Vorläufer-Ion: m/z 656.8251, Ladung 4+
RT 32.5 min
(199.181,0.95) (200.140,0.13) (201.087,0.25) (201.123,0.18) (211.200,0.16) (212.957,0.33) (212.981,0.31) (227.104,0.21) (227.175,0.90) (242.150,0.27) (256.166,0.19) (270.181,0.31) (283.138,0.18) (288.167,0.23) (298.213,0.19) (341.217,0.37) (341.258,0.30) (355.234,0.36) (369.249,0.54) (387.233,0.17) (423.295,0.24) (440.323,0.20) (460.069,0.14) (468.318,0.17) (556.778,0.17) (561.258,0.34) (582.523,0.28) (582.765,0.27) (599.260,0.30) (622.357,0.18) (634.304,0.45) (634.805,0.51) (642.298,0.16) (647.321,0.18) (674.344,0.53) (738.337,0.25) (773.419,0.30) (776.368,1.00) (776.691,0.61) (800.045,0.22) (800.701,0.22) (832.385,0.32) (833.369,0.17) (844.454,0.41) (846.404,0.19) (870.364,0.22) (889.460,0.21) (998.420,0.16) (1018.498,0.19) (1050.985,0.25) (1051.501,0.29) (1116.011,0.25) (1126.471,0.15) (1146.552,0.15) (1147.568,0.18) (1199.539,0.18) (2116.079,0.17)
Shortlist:
  LLAPETETHQQETQELEENKEK - 0.90
PTMs: none | Formula: C110H178N30O44 | Mass error: +3.8 ppm | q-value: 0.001 | Organism: Bos taurus
Fragment ions: y6 776.368, y7 889.460, y8 1018.498, y9 1146.552, y17++ 1050.985, y19++++ 582.523, y20++ 1199.539, y20+++ 800.045, b2 227.175, b3 298.213, a2 199.181

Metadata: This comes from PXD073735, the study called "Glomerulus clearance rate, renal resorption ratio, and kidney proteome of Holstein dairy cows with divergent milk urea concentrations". The sample originates from Bos taurus. Digestion protease: trypsin. The peptides were measured on Q Exactive HF.